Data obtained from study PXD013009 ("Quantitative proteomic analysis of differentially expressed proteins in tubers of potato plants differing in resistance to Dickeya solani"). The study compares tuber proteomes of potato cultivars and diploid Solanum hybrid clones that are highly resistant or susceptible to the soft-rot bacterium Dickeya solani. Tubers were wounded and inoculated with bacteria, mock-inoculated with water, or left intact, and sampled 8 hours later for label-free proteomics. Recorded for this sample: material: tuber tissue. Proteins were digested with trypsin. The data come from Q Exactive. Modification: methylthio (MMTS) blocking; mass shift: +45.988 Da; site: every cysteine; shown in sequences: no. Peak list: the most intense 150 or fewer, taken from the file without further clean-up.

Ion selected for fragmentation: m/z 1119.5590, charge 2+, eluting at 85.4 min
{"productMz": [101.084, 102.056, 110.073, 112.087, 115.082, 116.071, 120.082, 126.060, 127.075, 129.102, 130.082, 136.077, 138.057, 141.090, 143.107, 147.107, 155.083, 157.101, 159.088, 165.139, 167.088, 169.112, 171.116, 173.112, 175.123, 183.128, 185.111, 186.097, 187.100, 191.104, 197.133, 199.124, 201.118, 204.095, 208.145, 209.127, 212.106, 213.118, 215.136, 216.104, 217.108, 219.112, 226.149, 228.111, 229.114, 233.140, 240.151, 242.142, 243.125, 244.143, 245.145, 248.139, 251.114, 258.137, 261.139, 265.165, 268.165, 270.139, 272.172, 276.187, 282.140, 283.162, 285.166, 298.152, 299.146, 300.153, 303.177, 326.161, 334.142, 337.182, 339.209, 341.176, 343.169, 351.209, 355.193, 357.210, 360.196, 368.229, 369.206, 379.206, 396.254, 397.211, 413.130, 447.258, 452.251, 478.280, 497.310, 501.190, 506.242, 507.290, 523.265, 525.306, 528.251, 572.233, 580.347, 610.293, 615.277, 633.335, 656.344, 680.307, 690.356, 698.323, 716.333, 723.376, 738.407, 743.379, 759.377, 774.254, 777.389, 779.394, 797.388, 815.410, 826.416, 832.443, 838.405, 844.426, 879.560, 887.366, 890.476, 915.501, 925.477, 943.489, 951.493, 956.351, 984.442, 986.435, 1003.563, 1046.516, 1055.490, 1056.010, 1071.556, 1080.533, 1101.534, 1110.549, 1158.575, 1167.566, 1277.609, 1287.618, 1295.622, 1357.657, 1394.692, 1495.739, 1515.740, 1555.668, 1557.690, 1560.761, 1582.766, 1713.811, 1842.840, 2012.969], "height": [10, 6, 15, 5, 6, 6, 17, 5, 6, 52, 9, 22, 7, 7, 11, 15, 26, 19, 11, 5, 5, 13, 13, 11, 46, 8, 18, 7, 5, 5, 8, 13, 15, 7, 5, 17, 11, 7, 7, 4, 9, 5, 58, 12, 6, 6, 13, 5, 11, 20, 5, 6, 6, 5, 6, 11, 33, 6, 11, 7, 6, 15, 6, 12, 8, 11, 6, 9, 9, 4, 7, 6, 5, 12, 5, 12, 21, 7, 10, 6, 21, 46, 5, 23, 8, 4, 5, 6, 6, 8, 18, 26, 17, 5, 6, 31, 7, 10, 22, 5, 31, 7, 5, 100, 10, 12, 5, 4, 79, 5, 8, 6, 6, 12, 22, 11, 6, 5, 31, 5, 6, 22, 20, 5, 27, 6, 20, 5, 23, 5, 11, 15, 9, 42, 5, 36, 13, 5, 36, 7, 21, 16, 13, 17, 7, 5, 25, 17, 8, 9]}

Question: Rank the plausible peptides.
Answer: KPGLEMSTVQSELDLSYGQR (prob. 99%)

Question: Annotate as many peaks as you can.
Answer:
y6	723.38
internal PGLE	397.21
precursor-H2O²⁺	1110.55
y11	1295.62
y10	1167.57
internal PGL	268.17
y5	610.29
b5	525.31
y14	1582.77
y19²⁺	1055.49
b6	656.34
immonium Y	136.08
b9	943.49
y7	838.41
y12	1394.69
y3	360.20
b4	396.25
y8	951.49
y4	523.27
b2-NH3	209.13
y15	1713.81
internal PGLEM	528.25
y13	1495.74
y9	1080.53
b14	1515.74
y11-H2O	1277.61
b7	743.38
b10	1071.56
b3-H2O	265.17
b8	844.43
internal GLE	300.15
y18	2012.97
y16	1842.84
b5-H2O	507.29
internal PGLEMS	615.28
immonium E	102.06
y4-NH3	506.24
b9-H2O	925.48
y2	303.18
y2-H2O	285.17
b8-H2O	826.42
a5	497.31
y3-NH3	343.17
immonium R-NH3	112.09
a9	915.50
b12	1287.62
b2-H2O	208.15
b11	1158.58
y19-H2O²⁺	1046.52

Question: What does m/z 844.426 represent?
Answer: For m/z 844.426, the assignment is b8: the first 8 residues (KPGLEMST), charge 1+.

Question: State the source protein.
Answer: Glucose-6-phosphate 1-dehydrogenase, cytoplasmic isoform (G6PDH, P37830), residues 405 to 424; it is shared, with other genes numbering 2.

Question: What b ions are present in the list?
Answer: b4, b5, b6, b7, b8, b9, b10, b11, b12 and b14.

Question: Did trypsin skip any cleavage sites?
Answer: Count: 0.